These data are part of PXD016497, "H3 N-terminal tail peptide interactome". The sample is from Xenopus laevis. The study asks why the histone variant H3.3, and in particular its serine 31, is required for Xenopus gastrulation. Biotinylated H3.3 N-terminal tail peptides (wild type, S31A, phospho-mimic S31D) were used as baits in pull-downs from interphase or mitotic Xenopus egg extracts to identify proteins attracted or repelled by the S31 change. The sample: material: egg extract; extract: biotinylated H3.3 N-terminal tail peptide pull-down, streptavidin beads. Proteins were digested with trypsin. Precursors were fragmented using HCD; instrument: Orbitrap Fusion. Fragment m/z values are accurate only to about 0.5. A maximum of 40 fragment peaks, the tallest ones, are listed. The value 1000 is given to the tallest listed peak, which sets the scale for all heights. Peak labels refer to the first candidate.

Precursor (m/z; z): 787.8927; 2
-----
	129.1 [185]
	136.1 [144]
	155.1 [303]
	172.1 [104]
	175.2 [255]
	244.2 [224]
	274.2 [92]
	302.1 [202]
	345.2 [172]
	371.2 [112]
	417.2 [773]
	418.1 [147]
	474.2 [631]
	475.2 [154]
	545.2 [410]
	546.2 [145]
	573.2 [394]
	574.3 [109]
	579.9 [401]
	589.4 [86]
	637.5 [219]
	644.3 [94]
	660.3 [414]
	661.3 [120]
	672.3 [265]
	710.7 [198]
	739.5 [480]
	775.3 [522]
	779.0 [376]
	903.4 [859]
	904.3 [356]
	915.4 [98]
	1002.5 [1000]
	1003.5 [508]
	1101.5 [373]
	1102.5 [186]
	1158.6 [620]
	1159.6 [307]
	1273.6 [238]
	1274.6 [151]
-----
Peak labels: b2 (155.1) | y1 (175.2) | y2 or a3 (274.2) | b3 (302.1) | y3 (345.2) | b4 (417.2) | b4 isotope (418.1) | b5 or y4 (474.2) | a6 (545.2) | b6 (573.2) | b6 isotope (574.3) | y11++ (579.9) | y5 (589.4) | y12++ (637.5) | a7 (644.3) | y6 (660.3) | y6 isotope (661.3) | b7 (672.3) | y14++ (739.5) | y7 (775.3) | p-H2O++ (779.0) | y8 (903.4) | y8 isotope (904.3) | b9 (915.4) | y9 (1002.5) | y9 isotope (1003.5) | y10 (1101.5) | y10 isotope (1102.5) | y11 (1158.6) | y11 isotope (1159.6) | y12 (1273.6) | y12 isotope (1274.6)
Peptide matches:
1. PGFDGVVKDADEAVR	99%
Elemental formula: C68H107N19O24; Theoretical neutral mass: 1573.7736 Da; Mass error: -1.8 ppm; Backbone bonds with an ion: 12 of 14; Taxon: Xenopus laevis; Neutral mass: 1573.771 Da; Peptide ends: one end was not made by the enzyme